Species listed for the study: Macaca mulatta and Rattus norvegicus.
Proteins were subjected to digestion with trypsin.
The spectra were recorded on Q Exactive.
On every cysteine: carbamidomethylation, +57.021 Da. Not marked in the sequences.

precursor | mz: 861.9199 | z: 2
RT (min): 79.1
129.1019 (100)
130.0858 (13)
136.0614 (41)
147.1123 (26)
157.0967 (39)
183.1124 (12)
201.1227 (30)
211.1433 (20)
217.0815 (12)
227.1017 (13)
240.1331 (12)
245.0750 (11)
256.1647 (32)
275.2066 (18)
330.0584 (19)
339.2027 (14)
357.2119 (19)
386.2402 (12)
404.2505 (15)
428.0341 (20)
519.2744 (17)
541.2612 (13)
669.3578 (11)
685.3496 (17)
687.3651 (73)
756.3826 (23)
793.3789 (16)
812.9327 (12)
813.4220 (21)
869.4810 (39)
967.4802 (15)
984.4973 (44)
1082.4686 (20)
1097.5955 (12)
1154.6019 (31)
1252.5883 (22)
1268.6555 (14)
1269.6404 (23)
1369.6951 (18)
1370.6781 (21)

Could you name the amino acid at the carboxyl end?
Lysine, i.e. K.

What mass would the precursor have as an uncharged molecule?
M = (m/z − 1.00728) × 2 = 1721.825 Da.

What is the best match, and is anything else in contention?
GVVTNGLDLS[Phospho]PADEKK, probability 0.99

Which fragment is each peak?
{"a2": 129.1019, "y6": 687.3651, "y9-H3PO4": 984.4973, "b2": 157.0967, "b3": 256.1647, "y11-H3PO4": 1154.6019, "int. VT": 201.1227, "y1": 147.1123, "b8": 756.3826, "y11": 1252.5883, "y9": 1082.4686, "b4": 357.2119, "y13-H3PO4": 1369.6951, "y2": 275.2066, "y13-H3PO4 2+": 685.3496, "y4": 519.2744, "y3": 404.2505, "b4-H2O": 339.2027, "y12-H3PO4": 1268.6555, "y1-NH3": 130.0858, "int. PADEK": 541.2612, "prec-H3PO4 2+": 812.9327, "int. VT-H2O": 183.1124, "int. DE-CO": 217.0815, "y3-H2O": 386.2402, "int. DE": 245.0750, "y6-H2O": 669.3578}

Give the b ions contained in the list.
b2, b3, b4 and b8.

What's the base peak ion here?
The signal at m/z 129.1019 corresponds to a2, namely the first 2 residues (GV), charge 1+, minus CO.